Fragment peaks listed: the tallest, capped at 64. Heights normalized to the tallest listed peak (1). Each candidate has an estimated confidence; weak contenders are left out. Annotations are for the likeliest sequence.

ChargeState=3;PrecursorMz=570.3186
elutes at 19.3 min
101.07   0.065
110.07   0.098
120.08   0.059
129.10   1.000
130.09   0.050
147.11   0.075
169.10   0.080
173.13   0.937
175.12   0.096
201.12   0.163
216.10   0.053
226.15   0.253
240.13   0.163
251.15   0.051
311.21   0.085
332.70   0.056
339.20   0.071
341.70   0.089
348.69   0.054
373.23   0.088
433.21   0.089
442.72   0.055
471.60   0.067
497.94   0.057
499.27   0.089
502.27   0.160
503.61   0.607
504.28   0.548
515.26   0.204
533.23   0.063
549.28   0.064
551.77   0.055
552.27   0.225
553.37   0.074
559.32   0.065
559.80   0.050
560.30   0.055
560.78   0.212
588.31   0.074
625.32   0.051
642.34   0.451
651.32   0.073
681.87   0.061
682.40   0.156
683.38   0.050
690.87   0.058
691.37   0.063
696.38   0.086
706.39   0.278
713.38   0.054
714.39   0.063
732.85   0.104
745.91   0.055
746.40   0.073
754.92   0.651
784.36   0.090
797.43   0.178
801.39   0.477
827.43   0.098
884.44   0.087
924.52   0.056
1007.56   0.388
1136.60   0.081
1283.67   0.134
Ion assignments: 147.11: y1 | 682.40: y5 | 341.70: y5^2 | 797.43: y6 | 1007.56: y8 | 504.28: y8^2 | 1136.60: y9 | 1283.67: y10 | 642.34: y10^2 | 706.39: y11^2 | 754.92: y12^2 | 503.61: y12^3 | 201.12: b2 | 129.10: y1-18 | 130.09: y1-17 | 332.70: y5-18^2 | 559.80: y9-18^2 | 560.30: y9-17^2 | 745.91: y12-18^2 | 746.40: y12-17^2 | 173.13: a2 | 226.15: internal-PK | 373.23: internal-PKF | 502.27: internal-PKFE | 110.07: immonium H | 120.08: immonium F
Ranked matches:
  TVPKFEPLDEHRIK - secure
Formula: C78H125N21O22 | Share of listed intensity explained: 65% | Backbone bonds with an ion: 8 of 13 | Protein: Lipoprotein (Amuc_0524, B2UNZ2) | Taxon: Akkermansia muciniphila | Stretches of unproven order: T1-V2, P7-L8, E10-I13

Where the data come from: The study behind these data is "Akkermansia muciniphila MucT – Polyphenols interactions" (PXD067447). The biological source of the sample is Akkermansia muciniphila ATCC BAA-835. Sample details: strain: MucT (ATCC BAA-835); material: cells; medium: basal medium; treatment: vehicle control; time: 12 h. The sample was digested using trypsin. Fragmentation: HCD; instrument: Orbitrap Exploris 480.